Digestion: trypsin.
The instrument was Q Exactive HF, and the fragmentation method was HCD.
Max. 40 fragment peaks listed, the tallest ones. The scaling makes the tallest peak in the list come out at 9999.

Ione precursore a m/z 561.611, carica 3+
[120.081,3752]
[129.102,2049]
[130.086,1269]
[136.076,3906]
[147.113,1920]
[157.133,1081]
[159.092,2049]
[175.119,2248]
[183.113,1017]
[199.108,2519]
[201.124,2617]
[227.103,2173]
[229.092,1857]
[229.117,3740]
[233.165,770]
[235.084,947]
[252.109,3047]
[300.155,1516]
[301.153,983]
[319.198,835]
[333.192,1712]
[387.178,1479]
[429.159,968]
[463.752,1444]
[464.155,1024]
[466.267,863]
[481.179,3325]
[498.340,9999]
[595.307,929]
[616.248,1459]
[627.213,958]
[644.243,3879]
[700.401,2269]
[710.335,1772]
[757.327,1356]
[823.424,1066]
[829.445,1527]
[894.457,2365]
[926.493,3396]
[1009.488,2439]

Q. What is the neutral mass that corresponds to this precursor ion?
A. It comes to 1681.811 Da, via (m/z − 1.00728) × 3.

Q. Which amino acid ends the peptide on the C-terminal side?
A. It is arginine (R).

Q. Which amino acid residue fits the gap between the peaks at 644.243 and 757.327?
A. The observed gap, 113.084, agrees with the residue mass of leucine or isoleucine (L/I), 113.084.

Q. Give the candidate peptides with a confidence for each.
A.
1) NHNDYLPESDPLLR (99%)

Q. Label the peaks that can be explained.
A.
175.119 y1
498.340 y4
700.401 y6
829.445 y7
926.493 y8
463.752 y8^2
252.109 b2
481.179 b4
644.243 b5
757.327 b6
235.084 b2-NH3
464.155 b4-NH3
627.213 b5-NH3
616.248 a5
199.108 internal PE-CO
227.103 internal PE
429.159 internal PESD
136.076 Imm-Y

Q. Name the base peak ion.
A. m/z: 498.340 | Ion: y4 | Description: the last 4 residues (PLLR), charge 1+